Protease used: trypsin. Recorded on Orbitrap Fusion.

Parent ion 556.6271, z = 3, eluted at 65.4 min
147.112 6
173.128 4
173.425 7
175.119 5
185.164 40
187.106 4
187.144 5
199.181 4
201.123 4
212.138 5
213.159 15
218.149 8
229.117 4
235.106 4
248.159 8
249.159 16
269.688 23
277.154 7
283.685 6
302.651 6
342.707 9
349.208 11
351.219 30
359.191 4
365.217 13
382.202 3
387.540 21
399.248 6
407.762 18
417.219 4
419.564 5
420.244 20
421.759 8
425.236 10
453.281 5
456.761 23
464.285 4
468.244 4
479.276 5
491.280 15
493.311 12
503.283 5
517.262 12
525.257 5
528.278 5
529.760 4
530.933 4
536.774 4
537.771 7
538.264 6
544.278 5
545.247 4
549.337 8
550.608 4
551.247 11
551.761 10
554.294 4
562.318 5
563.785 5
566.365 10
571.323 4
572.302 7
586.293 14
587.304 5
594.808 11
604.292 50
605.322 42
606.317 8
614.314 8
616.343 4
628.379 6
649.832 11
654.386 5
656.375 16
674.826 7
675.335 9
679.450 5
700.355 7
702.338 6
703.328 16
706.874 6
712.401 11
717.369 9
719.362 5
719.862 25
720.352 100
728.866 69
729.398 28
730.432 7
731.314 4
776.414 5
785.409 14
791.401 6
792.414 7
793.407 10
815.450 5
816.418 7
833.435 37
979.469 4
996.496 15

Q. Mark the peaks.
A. 147.112 (y1 +K) | 248.159 (y2 +T) | 349.208 (y3 +T) | 420.244 (y4 +A) | 491.280 (y5 +A) | 605.322 (y6 +N) | 720.352 (y7 +D) | 833.435 (y8 +L) | 417.219 (y8^2) | 996.496 (y9 +Y) | 702.338 (y7-H2O) | 703.328 (y7-NH3) | 979.469 (y9-NH3)

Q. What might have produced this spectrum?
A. [Acetyl]-M[Oxidation]KQLIYLDNAATTK, probability 90%; or M[Oxidation]K[Acetyl]QLIYLDNAATTK, probability 10%

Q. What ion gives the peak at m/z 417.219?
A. m/z 417.219 = y8^2; the last 8 residues (LDNAATTK), charge 2+.